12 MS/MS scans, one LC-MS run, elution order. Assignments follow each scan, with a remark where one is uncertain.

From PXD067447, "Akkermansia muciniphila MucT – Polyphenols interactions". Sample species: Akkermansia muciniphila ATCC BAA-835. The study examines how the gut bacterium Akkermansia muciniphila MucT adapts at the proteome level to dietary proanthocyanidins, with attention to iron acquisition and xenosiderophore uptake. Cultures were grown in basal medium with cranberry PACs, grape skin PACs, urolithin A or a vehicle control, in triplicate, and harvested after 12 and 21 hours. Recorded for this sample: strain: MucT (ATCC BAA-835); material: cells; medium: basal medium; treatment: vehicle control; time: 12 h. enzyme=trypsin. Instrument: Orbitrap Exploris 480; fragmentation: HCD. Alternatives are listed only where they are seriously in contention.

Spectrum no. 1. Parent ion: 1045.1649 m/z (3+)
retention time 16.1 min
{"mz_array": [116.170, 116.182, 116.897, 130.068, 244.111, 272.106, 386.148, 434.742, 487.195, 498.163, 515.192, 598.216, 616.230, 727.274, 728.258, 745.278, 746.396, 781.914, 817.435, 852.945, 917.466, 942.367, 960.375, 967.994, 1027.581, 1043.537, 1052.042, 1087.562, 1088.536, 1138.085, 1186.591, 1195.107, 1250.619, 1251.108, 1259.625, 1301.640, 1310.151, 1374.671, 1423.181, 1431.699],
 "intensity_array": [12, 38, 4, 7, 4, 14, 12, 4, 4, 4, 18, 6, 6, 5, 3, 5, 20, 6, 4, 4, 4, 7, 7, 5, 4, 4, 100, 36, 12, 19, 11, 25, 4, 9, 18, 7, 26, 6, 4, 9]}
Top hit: [Delta:H(2)C(2)]-MNNETENTAPATEAAAPAQAQQPATGGRGPR
Confidence in the match: 0.90
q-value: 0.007
Protein: Small ribosomal subunit protein uS5 (rpsE, A0A2N8I790)
Protein's organism: Akkermansia muciniphila
Identified fragments: y9^2 = 434.742; y15^2 = 746.396; y16^2 = 781.914; y17^2 = 817.435; y18^2 = 852.945; y19^2 = 917.466; y20^2 = 967.994; y22^2 = 1052.042; y23^2 = 1087.562; y24^2 = 1138.085; y25^2 = 1195.107; y26^2 = 1259.625; y27^2 = 1310.151; y28^2 = 1374.671; y29^2 = 1431.699; b2 = 272.106; b3 = 386.148; b4 = 515.192; b6 = 745.278; b8 = 960.375; y22-17^2 = 1043.537; y25-17^2 = 1186.591; y26-18^2 = 1250.619; y26-17^2 = 1251.108; y27-17^2 = 1301.640; y29-17^2 = 1423.181; b4-17 = 498.163; b6-18 = 727.274; b6-17 = 728.258; b8-18 = 942.367; a1 = 130.068; a2 = 244.111; a4 = 487.195

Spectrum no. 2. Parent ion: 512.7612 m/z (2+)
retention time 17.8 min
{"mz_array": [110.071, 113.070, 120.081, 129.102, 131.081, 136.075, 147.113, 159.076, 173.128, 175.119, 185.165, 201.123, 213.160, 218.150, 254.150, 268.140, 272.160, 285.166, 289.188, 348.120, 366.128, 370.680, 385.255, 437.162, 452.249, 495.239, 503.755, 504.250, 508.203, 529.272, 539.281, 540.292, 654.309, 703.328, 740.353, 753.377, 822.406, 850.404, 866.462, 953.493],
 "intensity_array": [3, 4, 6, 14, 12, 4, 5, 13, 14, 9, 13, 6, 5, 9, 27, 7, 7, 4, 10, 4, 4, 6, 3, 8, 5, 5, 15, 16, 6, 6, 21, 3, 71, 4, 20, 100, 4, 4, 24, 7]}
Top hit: unidentified

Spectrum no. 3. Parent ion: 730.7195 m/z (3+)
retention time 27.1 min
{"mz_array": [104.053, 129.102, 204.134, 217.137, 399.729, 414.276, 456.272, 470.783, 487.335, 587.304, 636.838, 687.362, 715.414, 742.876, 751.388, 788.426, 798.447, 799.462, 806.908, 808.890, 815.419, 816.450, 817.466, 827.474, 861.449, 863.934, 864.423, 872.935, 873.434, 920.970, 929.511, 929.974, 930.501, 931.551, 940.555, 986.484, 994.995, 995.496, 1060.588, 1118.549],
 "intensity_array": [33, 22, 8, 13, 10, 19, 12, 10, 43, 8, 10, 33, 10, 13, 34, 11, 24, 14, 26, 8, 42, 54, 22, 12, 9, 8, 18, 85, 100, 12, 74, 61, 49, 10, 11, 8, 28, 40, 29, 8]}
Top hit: LKRGDASVLMEQDGFQPLGK via the M+1 peak
Confidence in the match: 0.90
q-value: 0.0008
Protein: Uncharacterized protein (Amuc_0520, B2UNY8)
Protein's organism: Akkermansia muciniphila
Identified fragments: y2 = 204.134; y4 = 414.276; y8 = 861.449; y10 = 1118.549; b8 = 827.474; b9 = 940.555; b9^2 = 470.783; y1-18 = 129.102; Imm-M = 104.053

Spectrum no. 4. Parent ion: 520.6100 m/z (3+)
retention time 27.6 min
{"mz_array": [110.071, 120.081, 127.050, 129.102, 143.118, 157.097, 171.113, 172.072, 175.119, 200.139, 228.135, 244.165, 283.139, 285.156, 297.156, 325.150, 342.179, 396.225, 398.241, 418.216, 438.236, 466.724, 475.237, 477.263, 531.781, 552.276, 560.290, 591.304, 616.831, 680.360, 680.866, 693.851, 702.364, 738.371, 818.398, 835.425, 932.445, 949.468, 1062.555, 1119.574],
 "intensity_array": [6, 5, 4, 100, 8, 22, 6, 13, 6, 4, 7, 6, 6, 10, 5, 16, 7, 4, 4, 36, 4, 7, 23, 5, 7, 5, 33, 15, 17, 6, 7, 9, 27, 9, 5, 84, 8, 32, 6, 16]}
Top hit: GVGNLGLNPFNC[Propionamide]KR
Confidence in the match: 0.75
Identified fragments: y1 = 175.119; y3 = 477.263; y4 = 591.304; y5 = 738.371; y6 = 835.425; y6^2 = 418.216; y7 = 949.468; y7^2 = 475.237; y8 = 1062.555; y8^2 = 531.781; y9 = 1119.574; y9^2 = 560.290; y10^2 = 616.831; y12^2 = 702.364; b2 = 157.097; y6-17 = 818.398; y7-17 = 932.445; y7-17^2 = 466.724; y12-17^2 = 693.851; a2 = 129.102; internal LG-28 = 143.118; internal LG = 171.113; internal GN = 172.072; internal NL-28 = 200.139; internal NL = 228.135; internal GNL = 285.156; internal GNLG = 342.179; internal NLGL = 398.241; Imm-F = 120.081

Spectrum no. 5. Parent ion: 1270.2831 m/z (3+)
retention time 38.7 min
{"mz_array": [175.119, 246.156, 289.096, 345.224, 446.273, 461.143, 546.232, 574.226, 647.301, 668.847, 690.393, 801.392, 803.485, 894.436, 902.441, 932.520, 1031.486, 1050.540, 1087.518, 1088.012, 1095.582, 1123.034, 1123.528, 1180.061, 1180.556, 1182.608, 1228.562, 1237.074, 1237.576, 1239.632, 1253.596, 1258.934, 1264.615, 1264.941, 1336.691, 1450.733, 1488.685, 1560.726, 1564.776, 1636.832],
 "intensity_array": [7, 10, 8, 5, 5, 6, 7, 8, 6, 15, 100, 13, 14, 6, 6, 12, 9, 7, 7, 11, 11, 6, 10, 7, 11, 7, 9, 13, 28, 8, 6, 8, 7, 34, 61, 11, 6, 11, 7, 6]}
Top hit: NC[Propionamide]DGLKVTEKDVDNLASWNANNPGSYEIPFTVAR
Confidence in the match: 0.75
Identified fragments: y1 = 175.119; y2 = 246.156; y3 = 345.224; y4 = 446.273; y6 = 690.393; y7 = 803.485; y8 = 932.520; y9 = 1095.582; y10 = 1182.608; y11 = 1239.632; y12 = 1336.691; y12^2 = 668.847; y13 = 1450.733; y14 = 1564.776; b2 = 289.096; b4 = 461.143; b5 = 574.226; b7 = 801.392; b8 = 902.441; b9 = 1031.486; b13 = 1488.685; b19^2 = 1087.518; b20^2 = 1123.034; b21^2 = 1180.061; b22^2 = 1237.074; b22-17^2 = 1228.562; a5 = 546.232; precursor-17^3 = 1264.615; internal PGSYEI = 647.301; b19^2 isotope = 1088.012; b20^2 isotope = 1123.528; b21^2 isotope = 1180.556; b22^2 isotope = 1237.576

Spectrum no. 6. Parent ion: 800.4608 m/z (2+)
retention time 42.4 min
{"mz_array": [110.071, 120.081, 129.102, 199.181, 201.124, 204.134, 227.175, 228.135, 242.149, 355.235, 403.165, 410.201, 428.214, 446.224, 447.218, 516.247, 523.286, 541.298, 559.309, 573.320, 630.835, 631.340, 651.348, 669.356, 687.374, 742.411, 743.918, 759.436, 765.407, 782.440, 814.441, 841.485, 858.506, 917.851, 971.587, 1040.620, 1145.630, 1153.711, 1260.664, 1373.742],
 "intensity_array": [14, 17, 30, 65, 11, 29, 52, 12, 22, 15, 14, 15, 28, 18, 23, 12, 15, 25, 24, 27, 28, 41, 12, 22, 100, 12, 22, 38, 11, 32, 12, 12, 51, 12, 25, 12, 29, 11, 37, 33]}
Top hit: LILDC[Propionamide]IVKAINEGK
Confidence in the match: 0.90
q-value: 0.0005
Protein: Small ribosomal subunit protein uS2 (rpsB, B2UPX6)
Protein's organism: Akkermansia muciniphila
Identified fragments: y2 = 204.134; y4 = 447.218; y6 = 631.340; y7 = 759.436; y8 = 858.506; y9 = 971.587; y10 = 1145.630; y10^2 = 573.320; y11 = 1260.664; y11^2 = 630.835; y12 = 1373.742; y12^2 = 687.374; y13^2 = 743.918; b2 = 227.175; b6 = 742.411; b7 = 841.485; b9 = 1040.620; b10 = 1153.711; y1-18 = 129.102; a2 = 199.181; internal IN = 228.135; internal LDC[Propionamide] = 403.165; internal AINE = 428.214; internal ILDC[Propionamide] = 516.247

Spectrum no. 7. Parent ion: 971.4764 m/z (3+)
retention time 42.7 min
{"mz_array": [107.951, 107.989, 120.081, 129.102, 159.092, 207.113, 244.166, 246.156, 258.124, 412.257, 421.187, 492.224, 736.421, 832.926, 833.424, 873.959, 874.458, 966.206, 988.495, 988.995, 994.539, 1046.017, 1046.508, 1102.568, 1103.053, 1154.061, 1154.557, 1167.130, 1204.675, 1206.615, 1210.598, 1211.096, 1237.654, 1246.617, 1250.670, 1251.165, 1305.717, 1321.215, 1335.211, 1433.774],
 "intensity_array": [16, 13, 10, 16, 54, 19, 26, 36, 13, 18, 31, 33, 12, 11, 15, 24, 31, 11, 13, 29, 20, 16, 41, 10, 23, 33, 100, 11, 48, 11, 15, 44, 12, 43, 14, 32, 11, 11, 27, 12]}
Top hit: SFWAICIDNDGNMTGIIPFRNGKDAR via the M+1 peak
Confidence in the match: 0.40
Alternative assignments: SFWAICIDNDGNMTGIIPFRN[Deamidated]GKDAR (prob. 0.35); SFWAICIDN[Deamidated]DGNMTGIIPFRNGKDAR (prob. 0.10); SFWAICIDNDGN[Deamidated]MTGIIPFRNGKDAR (prob. 0.05)
Deamidation and a 13C precursor both add about 1 Da.
Protein: Uncharacterized protein (Amuc_1656, B2UM31)
Protein's organism: Akkermansia muciniphila
Identified fragments under the best match: y2 = 246.156; y16^2 = 873.959; y18^2 = 988.495; y19^2 = 1046.017; y20^2 = 1102.568; y21^2 = 1154.061; y22^2 = 1210.598; b3 = 421.187; b4 = 492.224; a2 = 207.113; Imm-F = 120.081; Imm-W = 159.092; y16^2 isotope = 874.458; y18^2 isotope = 988.995; y21^2 isotope = 1154.557; y22^2 isotope = 1211.096

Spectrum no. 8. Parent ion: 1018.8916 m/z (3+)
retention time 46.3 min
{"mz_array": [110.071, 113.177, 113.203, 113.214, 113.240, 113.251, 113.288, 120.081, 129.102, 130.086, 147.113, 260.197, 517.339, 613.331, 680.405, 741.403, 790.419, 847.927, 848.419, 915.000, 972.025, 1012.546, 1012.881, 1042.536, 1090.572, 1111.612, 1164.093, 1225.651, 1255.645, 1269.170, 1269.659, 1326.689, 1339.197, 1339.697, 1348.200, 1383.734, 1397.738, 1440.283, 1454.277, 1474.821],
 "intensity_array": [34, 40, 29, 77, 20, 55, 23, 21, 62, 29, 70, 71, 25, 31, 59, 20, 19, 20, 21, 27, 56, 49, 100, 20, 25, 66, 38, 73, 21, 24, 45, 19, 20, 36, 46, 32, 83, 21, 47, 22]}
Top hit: ISLGVRQLEDNPWADIESRFPIGTVIK via the M+1 peak
Confidence in the match: 0.90
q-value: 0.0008
Protein: 30S ribosomal protein S1 (Amuc_0247, B2UME1)
Protein's organism: Akkermansia muciniphila
Identified fragments: y1 = 147.113; y2 = 260.197; y5 = 517.339; y12^2 = 680.405; y13 = 1474.821; y16^2 = 915.000; y17^2 = 972.025; b10 = 1111.612; b11 = 1225.651; b11^2 = 613.331; b14^2 = 790.419; b15^2 = 847.927; b19^2 = 1090.572; b20^2 = 1164.093; b22^2 = 1269.170; b24^2 = 1348.200; b25^2 = 1397.738; b26^2 = 1454.277; y1-18 = 129.102; y1-17 = 130.086; b24-18^2 = 1339.197; b24-17^2 = 1339.697; precursor-18^3 = 1012.546; precursor-17^3 = 1012.881; Imm-F = 120.081

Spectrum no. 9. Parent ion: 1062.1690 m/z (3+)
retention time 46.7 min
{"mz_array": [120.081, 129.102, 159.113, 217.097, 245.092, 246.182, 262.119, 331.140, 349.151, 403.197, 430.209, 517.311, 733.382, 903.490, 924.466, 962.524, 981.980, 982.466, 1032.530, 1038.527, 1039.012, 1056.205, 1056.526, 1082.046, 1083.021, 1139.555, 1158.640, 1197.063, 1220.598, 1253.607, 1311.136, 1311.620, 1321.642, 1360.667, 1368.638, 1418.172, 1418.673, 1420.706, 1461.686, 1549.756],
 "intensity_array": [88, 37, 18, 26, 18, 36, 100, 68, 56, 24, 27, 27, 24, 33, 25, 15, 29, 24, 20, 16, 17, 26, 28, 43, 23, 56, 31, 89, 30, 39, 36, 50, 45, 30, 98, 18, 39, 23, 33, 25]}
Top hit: FNSVDDLDDSIDNALEVTGMEGITDRDVK via the M+1 peak
Confidence in the match: 0.90
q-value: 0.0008
Protein: ABC transporter related (Amuc_0963, B2UQR0)
Protein's organism: Akkermansia muciniphila
Identified fragments: y2 = 246.182; y4 = 517.311; y6 = 733.382; y8 = 903.490; y9 = 1032.530; y11 = 1220.598; y12 = 1321.642; y13 = 1420.706; y14 = 1549.756; y17^2 = 924.466; y18^2 = 981.980; y19^2 = 1038.527; y20^2 = 1082.046; y21^2 = 1139.555; y22^2 = 1197.063; y23^2 = 1253.607; y24^2 = 1311.136; y25^2 = 1368.638; y26^2 = 1418.172; y27^2 = 1461.686; b2 = 262.119; b3 = 349.151; y1-18 = 129.102; b2-17 = 245.092; b3-18 = 331.140; b4-18 = 430.209; Imm-F = 120.081; y26^2 isotope = 1418.673

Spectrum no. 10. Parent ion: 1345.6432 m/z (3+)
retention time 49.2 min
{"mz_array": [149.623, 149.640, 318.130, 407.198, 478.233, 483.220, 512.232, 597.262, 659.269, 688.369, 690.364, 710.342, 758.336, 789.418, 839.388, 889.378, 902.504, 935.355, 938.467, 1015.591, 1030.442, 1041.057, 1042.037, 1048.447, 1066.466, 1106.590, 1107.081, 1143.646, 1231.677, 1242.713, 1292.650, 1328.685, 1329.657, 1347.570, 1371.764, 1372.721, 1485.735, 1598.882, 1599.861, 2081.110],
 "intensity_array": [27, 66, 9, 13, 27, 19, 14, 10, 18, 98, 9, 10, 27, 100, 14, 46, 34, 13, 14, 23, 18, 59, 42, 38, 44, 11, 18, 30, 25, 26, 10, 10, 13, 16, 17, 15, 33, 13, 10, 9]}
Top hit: TTDVTGC[Propionamide]CTLPEGVEM[Oxidation]VMPGDNVNLEVQLITPIAMEK
Confidence in the match: 0.20
Alternative assignments: TTDVTGC[Propionamide]CTLPEGVEMVM[Oxidation]PGDNVNLEVQLITPIAMEK (prob. 0.15)
Localization is not certain.
Identified fragments under the best match: y3 = 407.198; y4 = 478.233; y6 = 688.369; y7 = 789.418; y8 = 902.504; y9 = 1015.591; y10 = 1143.646; y11 = 1242.713; y12 = 1371.764; y14 = 1598.882; y19 = 2081.110; y19^2 = 1041.057; y20^2 = 1106.590; b3 = 318.130; b10 = 1066.466; b9-18 = 935.355; b10-18 = 1048.447; internal PGDNV = 483.220; internal PGDNVN = 597.262; internal PEGVEM[Oxidation] = 659.269

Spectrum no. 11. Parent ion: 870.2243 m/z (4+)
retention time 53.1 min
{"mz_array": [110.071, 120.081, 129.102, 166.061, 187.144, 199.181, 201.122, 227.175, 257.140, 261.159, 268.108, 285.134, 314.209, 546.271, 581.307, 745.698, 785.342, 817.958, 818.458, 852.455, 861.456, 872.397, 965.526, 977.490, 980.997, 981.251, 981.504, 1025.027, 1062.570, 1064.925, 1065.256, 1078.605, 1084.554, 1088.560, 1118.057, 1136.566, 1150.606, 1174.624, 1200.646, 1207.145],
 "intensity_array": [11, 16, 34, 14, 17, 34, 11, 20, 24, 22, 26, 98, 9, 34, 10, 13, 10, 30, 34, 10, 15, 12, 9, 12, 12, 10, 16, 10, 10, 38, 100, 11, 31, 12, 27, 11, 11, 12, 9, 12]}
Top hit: FHPSVNLGILKFLGFEQVFKNSLTTLPMGGGK via the M+1 peak
Confidence in the match: 0.70
Alternative assignments: FHPSVNLGILKFLGFEQVFKN[Deamidated]SLTTLPMGGGK (prob. 0.15)
Deamidation and a 13C precursor both add about 1 Da.
Protein: Glutamate dehydrogenase (Amuc_2051, B2UP90)
Protein's organism: Akkermansia muciniphila
Identified fragments under the best match: y3 = 261.159; y6 = 546.271; y9 = 861.456; y20^2 = 1062.570; y30^3 = 1064.925; b2 = 285.134; b9 = 965.526; b10 = 1078.605; y1-18 = 129.102; a2 = 257.140; Imm-H = 110.071; Imm-F = 120.081; y30^3 isotope = 1065.256

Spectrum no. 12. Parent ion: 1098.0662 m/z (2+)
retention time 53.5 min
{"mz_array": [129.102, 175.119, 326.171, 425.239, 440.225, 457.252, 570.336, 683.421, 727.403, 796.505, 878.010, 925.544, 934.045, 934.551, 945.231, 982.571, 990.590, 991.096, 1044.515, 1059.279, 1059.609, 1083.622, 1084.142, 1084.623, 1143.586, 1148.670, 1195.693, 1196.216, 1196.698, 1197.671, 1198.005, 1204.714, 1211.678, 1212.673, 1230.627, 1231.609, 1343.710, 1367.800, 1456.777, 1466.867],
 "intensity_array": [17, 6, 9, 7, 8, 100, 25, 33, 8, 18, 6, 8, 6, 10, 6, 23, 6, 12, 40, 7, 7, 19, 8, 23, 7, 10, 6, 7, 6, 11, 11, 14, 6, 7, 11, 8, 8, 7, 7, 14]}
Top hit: NFFDTLLLSVPGQADAMVQK via the M+1 peak
Confidence in the match: 0.90
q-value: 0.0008
Protein: Glycine dehydrogenase (decarboxylating) (gcvP, B2UNH4)
Protein's organism: Akkermansia muciniphila
Identified fragments: y10 = 1044.515; y11 = 1143.586; y12 = 1230.627; y13 = 1343.710; y14 = 1456.777; y1-18 = 129.102